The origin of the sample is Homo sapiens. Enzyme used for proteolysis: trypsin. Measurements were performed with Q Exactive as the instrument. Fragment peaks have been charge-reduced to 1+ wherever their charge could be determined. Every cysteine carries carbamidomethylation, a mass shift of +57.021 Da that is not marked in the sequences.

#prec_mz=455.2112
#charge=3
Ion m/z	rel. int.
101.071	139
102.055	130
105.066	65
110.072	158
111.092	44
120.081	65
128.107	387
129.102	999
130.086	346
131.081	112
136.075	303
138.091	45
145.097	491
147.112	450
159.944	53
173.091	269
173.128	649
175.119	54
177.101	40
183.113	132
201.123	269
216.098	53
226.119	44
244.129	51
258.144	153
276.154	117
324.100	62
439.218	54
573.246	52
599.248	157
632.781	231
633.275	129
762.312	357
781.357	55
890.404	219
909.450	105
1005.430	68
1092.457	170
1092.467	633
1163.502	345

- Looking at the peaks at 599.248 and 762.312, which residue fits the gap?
  The gap is 163.064, which matches tyrosine (Y), residue mass 163.063.

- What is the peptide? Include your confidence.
    VTASDKYCYEK [firm, 99%]

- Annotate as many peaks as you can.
  102.055 -> Imm-E, 129.102 -> y1-H2O, 130.086 -> y1-NH3, 136.075 -> Imm-Y, 145.097 -> int(TA-CO), 147.112 -> y1, 173.091 -> int(TA), 173.128 -> a2, 183.113 -> b2-H2O, 201.123 -> b2, 244.129 -> int(DK), 258.144 -> y2-H2O, 276.154 -> y2, 324.100 -> int(YC), 439.218 -> y3, 573.246 -> y9-H2O²⁺, 599.248 -> y4, 632.781 -> y10²⁺, 762.312 -> y5, 890.404 -> y6, 1005.430 -> y7, 1092.467 -> y8, 1163.502 -> y9